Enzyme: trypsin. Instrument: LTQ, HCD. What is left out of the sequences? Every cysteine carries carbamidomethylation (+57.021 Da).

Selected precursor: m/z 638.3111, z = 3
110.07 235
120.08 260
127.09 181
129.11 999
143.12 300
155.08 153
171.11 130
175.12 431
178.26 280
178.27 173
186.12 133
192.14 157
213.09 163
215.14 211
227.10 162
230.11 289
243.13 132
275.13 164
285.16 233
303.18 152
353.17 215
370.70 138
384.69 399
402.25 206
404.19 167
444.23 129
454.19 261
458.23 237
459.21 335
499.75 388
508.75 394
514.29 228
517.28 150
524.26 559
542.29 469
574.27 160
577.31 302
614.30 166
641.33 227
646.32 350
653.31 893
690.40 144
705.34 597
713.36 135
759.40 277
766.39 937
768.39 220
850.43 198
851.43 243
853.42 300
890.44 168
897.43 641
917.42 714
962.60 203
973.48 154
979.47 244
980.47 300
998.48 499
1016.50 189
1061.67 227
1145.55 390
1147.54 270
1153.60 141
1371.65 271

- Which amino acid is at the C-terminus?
  It is arginine (R).

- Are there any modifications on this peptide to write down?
  No modifications to list.

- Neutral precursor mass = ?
  The expression (m/z − 1.00728) × 3 evaluates to 1911.911 Da.

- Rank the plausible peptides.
  #1 GPLHHPEFTMLEWYR | 0.99

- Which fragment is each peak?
  175.12 -> y1, 524.26 -> y3, 653.31 -> y4, 766.39 -> y5, 897.43 -> y6, 998.48 -> y7, 499.75 -> y7++, 1145.55 -> y8, 1371.65 -> y10, 155.08 -> b2, 542.29 -> b5, 768.39 -> b7, 384.69 -> b7++, 458.23 -> b8++, 1016.50 -> b9, 508.75 -> b9++, 1147.54 -> b10, 574.27 -> b10++, 980.47 -> y7-H2O, 127.09 -> a2, 514.29 -> a5, 215.14 -> int LE-CO, 227.10 -> int PE, 243.13 -> int LE, 275.13 -> int HH, 110.07 -> immonium H, 120.08 -> immonium F